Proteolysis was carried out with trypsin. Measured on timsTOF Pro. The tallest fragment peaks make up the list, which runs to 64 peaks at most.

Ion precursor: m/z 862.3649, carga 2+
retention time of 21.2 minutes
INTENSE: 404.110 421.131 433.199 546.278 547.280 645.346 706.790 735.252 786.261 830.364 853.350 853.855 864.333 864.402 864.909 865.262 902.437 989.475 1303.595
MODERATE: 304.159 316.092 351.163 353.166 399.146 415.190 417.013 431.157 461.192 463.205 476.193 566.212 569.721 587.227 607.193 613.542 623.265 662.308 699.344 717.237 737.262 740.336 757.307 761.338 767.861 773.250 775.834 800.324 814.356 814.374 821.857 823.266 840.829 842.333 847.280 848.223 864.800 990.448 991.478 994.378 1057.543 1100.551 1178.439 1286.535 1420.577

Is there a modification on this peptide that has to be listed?
The answer is yes: deamidation on N6.

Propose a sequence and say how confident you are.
{"SDMSAN[Deamidated]QSQEVLEER": "90%", "SDMSANQ[Deamidated]SQEVLEER": "5%"}

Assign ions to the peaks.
[(304.159, "y2+"), (433.199, "y3+"), (546.278, "y4+"), (645.346, "y5+"), (902.437, "y7+"), (989.475, "y8+"), (1303.595, "y11+"), (761.338, "y13++"), (421.131, "b4+"), (607.193, "b6+"), (735.252, "b7+"), (1178.439, "b11+"), (1420.577, "b13+"), (415.190, "y3-H2O+"), (316.092, "b3-H2O+"), (717.237, "b7-H2O+"), (853.350, "precursor-H2O++"), (853.855, "precursor-NH3++")]

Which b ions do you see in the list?
b4, b6, b7, b11 and b13.